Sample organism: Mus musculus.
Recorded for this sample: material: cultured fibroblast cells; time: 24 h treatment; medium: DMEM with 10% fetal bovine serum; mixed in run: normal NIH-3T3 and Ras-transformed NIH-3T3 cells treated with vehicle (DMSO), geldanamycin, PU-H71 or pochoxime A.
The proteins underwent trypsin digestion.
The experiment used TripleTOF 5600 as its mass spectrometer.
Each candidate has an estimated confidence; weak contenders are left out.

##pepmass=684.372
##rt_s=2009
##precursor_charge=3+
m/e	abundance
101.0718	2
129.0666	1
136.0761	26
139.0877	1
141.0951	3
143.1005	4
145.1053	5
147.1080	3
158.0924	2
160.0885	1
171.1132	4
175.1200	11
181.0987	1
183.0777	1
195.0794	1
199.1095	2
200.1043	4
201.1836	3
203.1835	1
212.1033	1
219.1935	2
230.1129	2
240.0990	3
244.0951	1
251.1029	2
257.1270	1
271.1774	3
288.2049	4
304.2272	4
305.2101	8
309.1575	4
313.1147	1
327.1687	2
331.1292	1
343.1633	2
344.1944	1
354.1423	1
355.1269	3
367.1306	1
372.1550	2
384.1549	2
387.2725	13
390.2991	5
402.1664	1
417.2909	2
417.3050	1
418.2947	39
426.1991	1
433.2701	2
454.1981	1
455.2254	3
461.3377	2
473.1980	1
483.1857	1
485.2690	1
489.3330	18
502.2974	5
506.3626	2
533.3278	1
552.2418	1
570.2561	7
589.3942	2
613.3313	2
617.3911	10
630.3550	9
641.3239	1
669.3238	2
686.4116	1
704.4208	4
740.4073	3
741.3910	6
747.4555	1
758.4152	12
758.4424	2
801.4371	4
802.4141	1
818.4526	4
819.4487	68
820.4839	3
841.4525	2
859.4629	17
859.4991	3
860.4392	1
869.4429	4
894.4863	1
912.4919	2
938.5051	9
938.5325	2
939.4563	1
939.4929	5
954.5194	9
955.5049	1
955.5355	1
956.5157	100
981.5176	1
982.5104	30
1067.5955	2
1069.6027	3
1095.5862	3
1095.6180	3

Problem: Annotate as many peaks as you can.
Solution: y1 +R (175.1200), y2 +L (288.2049), y3 +V (387.2725), y4 +D (502.2974), y5 +Q (630.3550), y6 +Q (758.4152), y7 +T (859.4629), y8 +P (956.5157), y9 +I (1069.6027), b1 +(+304.21)-I (418.2947), b2 +A (489.3330), b3 +Q (617.3911), b4 +S (704.4208), b5 +D (819.4487), b6 +Y (982.5104), b7 +I (1095.5862), y1-NH3 (158.0924), y2-NH3 (271.1774), y4-NH3 (485.2690), y5-NH3 (613.3313), y6-H2O (740.4073), y6-NH3 (741.3910), y7-H2O (841.4525), y8-H2O (938.5051), y8-NH3 (939.4929), b4-H2O (686.4116), b5-H2O (801.4371), b5-NH3 (802.4141), a1 (390.2991), a2 (461.3377), a3 (589.3942), a6 (954.5194), a7 (1067.5955), PT-CO internal (171.1132), PT-H2O internal (181.0987), PT internal (199.1095), AQ internal (200.1043), TQ-H2O internal (212.1033), TQ internal (230.1129), QDV internal (343.1633), PTQQ internal (455.2254), TQQD internal (473.1980), PTQQDV internal (669.3238), imm Q (101.0718), imm Y (136.0761), intact tag (305.2101)

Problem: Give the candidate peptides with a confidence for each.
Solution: (+304.21)-IAQSDYIPTQQDVLR [0.99]

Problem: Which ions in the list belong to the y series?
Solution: y1, y2, y3, y4, y5, y6, y7, y8 and y9.